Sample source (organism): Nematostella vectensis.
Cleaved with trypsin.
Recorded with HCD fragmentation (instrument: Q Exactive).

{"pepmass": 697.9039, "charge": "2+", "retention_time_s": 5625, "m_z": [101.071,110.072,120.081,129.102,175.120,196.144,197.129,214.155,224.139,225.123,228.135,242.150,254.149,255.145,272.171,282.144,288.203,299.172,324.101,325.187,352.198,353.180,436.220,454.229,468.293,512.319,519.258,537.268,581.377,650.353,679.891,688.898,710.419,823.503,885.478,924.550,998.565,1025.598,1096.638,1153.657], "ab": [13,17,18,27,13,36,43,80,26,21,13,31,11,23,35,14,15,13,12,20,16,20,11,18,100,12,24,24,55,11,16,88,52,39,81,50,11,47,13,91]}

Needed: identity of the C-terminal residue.
Arginine [R].

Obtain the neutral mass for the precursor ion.
1393.793 Da, calculated as (m/z − 1.00728) × 2.

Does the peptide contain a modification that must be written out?
No, nothing to report.

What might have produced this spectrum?
QLGATTLEIPVPR
Assignment confidence: very high
Runners-up: n/a

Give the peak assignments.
{"a1": 101.07, "y1": 175.12, "PV internal": 197.13, "a2": 214.16, "b2-H2O": 224.14, "b2-NH3": 225.12, "b2": 242.15, "y2-NH3": 255.15, "y2": 272.17, "b3-NH3": 282.14, "b3": 299.17, "b4-H2O": 352.20, "b4-NH3": 353.18, "b5-NH3": 454.23, "y4": 468.29, "y5": 581.38, "precursor-H2O 2+": 688.90, "y6": 710.42, "y7": 823.50, "y8": 924.55, "y9": 1025.60, "y10": 1096.64, "y11": 1153.66}

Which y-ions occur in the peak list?
y1, y2, y4, y5, y6, y7, y8, y9, y10 and y11.

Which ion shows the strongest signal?
m/z 468.293 is identified as y4, representing the last 4 residues (PVPR), charge 1+.

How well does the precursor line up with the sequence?
The calculated m/z comes out at 697.9037, for an error of +0.2 ppm.

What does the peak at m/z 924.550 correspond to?
m/z 924.550 = y8; the last 8 residues (TLEIPVPR), charge 1+.